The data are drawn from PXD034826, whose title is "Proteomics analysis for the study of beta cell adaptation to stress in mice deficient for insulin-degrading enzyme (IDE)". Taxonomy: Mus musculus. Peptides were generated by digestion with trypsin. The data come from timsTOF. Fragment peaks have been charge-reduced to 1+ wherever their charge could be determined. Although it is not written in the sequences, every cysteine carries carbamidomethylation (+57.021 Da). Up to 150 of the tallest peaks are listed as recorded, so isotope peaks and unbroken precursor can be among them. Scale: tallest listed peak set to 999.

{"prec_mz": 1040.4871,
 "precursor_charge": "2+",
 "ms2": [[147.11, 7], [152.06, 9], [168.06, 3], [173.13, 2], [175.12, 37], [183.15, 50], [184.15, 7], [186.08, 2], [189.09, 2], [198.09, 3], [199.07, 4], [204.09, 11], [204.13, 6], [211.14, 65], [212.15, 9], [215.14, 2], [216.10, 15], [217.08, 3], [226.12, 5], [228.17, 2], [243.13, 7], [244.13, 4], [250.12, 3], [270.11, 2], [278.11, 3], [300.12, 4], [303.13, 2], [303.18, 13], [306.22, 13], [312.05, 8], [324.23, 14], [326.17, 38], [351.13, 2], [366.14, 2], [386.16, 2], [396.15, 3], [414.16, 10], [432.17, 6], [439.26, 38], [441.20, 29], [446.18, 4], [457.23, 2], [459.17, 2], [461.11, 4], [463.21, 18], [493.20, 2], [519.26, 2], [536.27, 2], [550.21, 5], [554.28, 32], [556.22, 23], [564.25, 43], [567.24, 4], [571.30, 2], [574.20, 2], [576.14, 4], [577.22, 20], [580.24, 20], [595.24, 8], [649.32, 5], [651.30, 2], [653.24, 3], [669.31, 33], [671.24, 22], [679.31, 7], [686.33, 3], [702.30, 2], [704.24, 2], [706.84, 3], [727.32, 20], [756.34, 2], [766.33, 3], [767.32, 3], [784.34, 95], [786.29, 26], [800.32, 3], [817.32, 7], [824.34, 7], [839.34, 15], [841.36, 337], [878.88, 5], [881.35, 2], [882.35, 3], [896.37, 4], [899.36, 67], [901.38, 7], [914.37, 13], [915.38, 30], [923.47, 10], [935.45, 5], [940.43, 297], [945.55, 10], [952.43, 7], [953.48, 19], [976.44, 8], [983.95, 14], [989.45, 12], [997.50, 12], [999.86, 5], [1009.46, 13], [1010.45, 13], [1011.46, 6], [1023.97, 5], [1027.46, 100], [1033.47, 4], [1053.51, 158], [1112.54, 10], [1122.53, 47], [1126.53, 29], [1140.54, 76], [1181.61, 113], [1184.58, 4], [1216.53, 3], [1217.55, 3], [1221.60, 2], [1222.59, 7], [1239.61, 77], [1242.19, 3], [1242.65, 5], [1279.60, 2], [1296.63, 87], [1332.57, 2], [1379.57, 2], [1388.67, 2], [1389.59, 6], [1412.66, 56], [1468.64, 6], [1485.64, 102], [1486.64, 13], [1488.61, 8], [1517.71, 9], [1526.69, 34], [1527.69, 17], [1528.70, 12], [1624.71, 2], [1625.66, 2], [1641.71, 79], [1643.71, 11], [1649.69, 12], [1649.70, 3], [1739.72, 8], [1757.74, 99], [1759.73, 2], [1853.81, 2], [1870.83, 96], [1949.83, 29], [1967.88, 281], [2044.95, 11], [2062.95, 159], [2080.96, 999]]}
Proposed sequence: LPLDDDDDKIVGGYTCQR 99%
Modifications: only the fixed ones
Chemical formula: C87H138N24O33S
Calculated mass: 2078.9579 Da
Precursor mass error: +0.8 ppm
Protein: trypsin (Prss3b, Q9CPN9)
Species: Mus musculus
Neutral mass: 2078.960 Da
Cleavage: one end was not made by the enzyme
Interpreted peaks: 175.12 is y1, 303.18 is y2, 463.21 is y3, 564.25 is y4, 727.32 is y5, 841.36 is y7, 940.43 is y8, 1053.51 is y9, 1181.61 is y10, 1526.69 is y13, 1641.71 is y14, 878.88 is y15++, 983.95 is y17++, 211.14 is b2, 324.23 is b3, 439.26 is b4, 554.28 is b5, 669.31 is b6, 784.34 is b7, 899.36 is b8, 1027.46 is b9, 1140.54 is b10, 1239.61 is b11, 1296.63 is b12, 446.18 is y3-NH3, 824.34 is y7-NH3, 1739.72 is y15-NH3, 306.22 is b3-H2O, 536.27 is b5-H2O, 651.30 is b6-H2O, 766.33 is b7-H2O, 881.35 is b8-H2O, 1009.46 is b9-H2O, 1122.53 is b10-H2O, 1221.60 is b11-H2O, 1222.59 is b11-NH3, 1279.60 is b12-NH3, 183.15 is a2, 756.34 is a7, 1112.54 is a10, 244.13 is int. DK, 278.11 is int. GGY, 326.17 is int. PLD, 441.20 is int. PLDD, 459.17 is int. LDDD, 461.11 is int. DDDD, 556.22 is int. PLDDD, 184.15 is a2 M+1, 212.15 is b2 M+1, 1527.69 is y13 M+1, 1528.70 is y13 M+2